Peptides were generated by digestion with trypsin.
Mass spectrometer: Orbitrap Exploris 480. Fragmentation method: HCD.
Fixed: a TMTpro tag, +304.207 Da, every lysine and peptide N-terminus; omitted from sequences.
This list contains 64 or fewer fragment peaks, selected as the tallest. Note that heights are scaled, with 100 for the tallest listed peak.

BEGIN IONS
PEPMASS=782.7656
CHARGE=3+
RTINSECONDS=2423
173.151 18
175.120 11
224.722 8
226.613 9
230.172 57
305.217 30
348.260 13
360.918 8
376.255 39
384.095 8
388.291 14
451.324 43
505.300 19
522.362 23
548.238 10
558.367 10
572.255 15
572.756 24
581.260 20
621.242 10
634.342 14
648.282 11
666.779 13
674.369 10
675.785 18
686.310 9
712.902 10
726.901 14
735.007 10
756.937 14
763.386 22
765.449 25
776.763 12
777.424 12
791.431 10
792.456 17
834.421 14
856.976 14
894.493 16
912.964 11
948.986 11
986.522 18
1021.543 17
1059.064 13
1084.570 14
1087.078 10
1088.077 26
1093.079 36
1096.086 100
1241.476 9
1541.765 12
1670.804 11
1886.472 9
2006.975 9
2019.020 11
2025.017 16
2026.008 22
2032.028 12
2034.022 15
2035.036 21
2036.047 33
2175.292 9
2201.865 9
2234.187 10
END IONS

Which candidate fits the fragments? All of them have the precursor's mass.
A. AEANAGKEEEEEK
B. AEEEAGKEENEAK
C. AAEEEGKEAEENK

The peptide is AEEEAGKEENEAK (B).

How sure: 0.99
Marked peaks: 451.324 = y1, 376.255 = b1, 305.217 = cleaved tag, 765.449 = y4, 522.362 = y2, 763.386 = b4, 505.300 = b2, 792.456 = y9++, 894.493 = y5, 726.901 = b8++, 756.937 = y8++, 834.421 = b5, 634.342 = b3, 856.976 = y10++, 348.260 = a1, 776.763 = precursor-H2O+++, 912.964 = b11++, 791.431 = b9++